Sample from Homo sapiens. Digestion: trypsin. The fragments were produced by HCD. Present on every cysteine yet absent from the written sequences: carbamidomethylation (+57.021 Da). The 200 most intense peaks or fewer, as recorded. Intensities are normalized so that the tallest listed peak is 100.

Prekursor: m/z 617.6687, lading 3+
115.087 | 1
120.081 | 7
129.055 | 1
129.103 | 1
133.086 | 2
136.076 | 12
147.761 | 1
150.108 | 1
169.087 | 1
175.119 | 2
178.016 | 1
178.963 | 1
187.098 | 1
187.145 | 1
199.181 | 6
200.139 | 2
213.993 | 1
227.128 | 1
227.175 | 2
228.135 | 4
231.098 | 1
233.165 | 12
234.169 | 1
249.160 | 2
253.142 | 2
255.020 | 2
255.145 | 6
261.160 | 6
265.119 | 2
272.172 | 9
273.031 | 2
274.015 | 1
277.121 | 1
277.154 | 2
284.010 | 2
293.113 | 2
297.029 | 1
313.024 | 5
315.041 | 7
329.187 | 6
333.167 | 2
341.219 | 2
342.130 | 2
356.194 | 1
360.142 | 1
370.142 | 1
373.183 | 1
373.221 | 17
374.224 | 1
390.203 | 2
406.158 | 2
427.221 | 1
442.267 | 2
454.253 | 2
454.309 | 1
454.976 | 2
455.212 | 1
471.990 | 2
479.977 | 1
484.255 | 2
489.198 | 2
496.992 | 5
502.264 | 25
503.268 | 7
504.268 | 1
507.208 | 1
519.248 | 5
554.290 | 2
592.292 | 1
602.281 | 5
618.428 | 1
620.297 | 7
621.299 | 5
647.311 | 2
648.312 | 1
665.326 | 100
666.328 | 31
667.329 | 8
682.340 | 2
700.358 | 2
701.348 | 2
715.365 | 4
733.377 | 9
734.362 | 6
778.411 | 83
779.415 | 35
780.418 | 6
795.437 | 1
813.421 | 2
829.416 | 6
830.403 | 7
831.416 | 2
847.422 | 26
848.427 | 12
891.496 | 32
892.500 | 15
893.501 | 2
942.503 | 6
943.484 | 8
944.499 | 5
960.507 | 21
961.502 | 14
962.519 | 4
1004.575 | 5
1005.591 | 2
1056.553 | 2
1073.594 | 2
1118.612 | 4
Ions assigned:
175.119: y1+ +R
272.172: y2+ +P
373.221: y3+ +T
502.264: y4+ +E
665.326: y5+ +Y
333.167: y5++
778.411: y6+ +I
891.496: y7+ +L
1004.575: y8+ +I
1118.612: y9+ +N
261.160: b2+ +IF
390.203: b3+ +E
519.248: b4+ +E
620.297: b5+ +T
733.377: b6+ +L
847.422: b7+ +N
960.507: b8+ +I
1073.594: b9+ +L
255.145: y2-NH3+
356.194: y3-NH3+
484.255: y4-H2O+
647.311: y5-H2O+
602.281: b5-H2O+
715.365: b6-H2O+
829.416: b7-H2O+
830.403: b7-NH3+
942.503: b8-H2O+
943.484: b8-NH3+
1056.553: b9-NH3+
233.165: a2+
199.181: int. IL-CO
200.139: int. LN-CO
227.175: int. IL
228.135: int. LN
231.098: int. ET
249.160: int. IY-CO
265.119: int. YE-CO
277.121: int. FE
277.154: int. IY
293.113: int. YE
341.219: int. LNI
342.130: int. EET-H2O
360.142: int. EET
442.267: int. TLNI
507.208: int. FEET
120.081: Imm-F
136.076: Imm-Y
234.169: a2+ isotope
374.224: y3+ isotope
503.268: y4+ isotope
504.268: y4+ 2nd isotope
621.299: b5+ isotope
648.312: y5-H2O+ isotope
666.328: y5+ isotope
667.329: y5+ 2nd isotope
779.415: y6+ isotope
780.418: y6+ 2nd isotope
848.427: b7+ isotope
892.500: y7+ isotope
893.501: y7+ 2nd isotope
961.502: b8+ isotope
Top candidate: IFEETLNILIYETPR (99%)
Molecular formula: C86H135N19O26; Calculated monoisotopic mass: 1849.9826 Da; Explained intensity: 87%; Bonds covered: 13 of 14; Protein: BTB/POZ domain-containing adapter for CUL3-mediated RhoA degradation protein 1 (KCTD13, Q8WZ19); Location: 259-273; Taxon: Homo sapiens; Residues whose order the peaks leave open: I1-F2